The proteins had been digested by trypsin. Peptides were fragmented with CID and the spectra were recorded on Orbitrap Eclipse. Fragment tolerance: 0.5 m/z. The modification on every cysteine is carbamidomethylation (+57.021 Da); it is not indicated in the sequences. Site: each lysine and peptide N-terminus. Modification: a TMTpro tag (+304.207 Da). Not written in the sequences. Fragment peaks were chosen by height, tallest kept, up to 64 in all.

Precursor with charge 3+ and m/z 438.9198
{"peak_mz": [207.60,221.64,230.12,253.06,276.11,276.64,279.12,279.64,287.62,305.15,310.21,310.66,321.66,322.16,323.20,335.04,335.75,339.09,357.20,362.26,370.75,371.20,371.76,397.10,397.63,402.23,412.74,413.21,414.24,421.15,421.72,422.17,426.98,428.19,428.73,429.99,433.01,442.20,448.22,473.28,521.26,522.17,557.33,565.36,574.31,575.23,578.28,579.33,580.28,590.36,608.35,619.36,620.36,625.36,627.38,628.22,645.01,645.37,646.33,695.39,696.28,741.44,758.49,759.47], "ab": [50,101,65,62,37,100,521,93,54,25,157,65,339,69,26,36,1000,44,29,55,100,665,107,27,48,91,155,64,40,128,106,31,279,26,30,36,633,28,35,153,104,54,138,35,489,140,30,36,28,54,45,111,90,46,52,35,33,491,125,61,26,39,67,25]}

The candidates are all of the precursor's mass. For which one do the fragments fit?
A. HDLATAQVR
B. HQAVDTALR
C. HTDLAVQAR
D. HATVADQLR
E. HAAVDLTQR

A, namely HDLATAQVR. Tally of matched b and y ions: 16 for A, 6 for B, 4 for C, 3 for D and 2 for E.

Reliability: 0.99
Fragment ions: y3 (402.23), y4 (473.28), y5 (574.31), y5++ (287.62), y6 (645.37), y7 (758.49), b1 (442.20), b1++ (221.64), b2 (557.33), b2++ (279.12), b3++ (335.75), b4 (741.44), b4++ (371.20), b5++ (421.72), b7++ (521.26), b5-H2O++ (412.74), precursor-H2O+++ (433.01), y5 iso1 (575.23), y6 iso1 (646.33), y7 iso1 (759.47)